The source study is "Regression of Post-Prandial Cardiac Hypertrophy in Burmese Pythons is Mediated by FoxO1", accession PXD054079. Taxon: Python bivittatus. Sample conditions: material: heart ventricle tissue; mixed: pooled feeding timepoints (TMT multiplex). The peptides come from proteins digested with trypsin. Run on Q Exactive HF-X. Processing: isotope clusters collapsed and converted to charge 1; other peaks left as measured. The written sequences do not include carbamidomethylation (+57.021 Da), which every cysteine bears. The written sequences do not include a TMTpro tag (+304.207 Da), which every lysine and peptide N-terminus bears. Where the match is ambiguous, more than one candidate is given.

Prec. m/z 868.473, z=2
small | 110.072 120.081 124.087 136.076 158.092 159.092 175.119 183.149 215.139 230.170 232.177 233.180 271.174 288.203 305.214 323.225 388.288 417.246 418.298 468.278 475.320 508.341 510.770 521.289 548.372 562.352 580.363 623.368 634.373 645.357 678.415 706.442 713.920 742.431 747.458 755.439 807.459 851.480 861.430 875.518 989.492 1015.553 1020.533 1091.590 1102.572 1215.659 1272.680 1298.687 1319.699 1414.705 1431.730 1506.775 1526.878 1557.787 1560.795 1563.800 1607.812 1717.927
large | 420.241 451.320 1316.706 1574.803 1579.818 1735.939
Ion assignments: y1-NH3 = 158.09 | y1 = 175.12 | y2-NH3 = 271.17 | y2 = 288.20 | tag ion = 305.21 | y3 = 417.25 | b1 = 420.24 | b2 = 521.29 | b3 = 634.37 | y5 = 645.36 | b4 = 747.46 | y7 = 861.43 | b5 = 875.52 | y8 = 989.49 | b7 = 1091.59 | y9 = 1102.57 | y10 = 1215.66 | y11-H2O = 1298.69 | y11 = 1316.71 | b9 = 1319.70 | b10-NH3 = 1431.73 | precursor = 1735.94
Possible peptides: {"N(deam)TLLQSELDELR": "firm, 99%"}
Modifications: deamidation on N1
Elemental formula: C68[13C]7H127N17[15N]2O27
Share of listed intensity explained: 52%
Cleavages seen: 9 of 11
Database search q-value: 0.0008
Protein match: Myosin heavy chain, cardiac muscle isoform isoform X3 (LOC103050634, A0A9F2QWV4)
Position in protein: 1768-1779
Taxon: Python bivittatus
Neutral mass: 1734.931 Da
Order taken from the database: S6-E7, L8-D9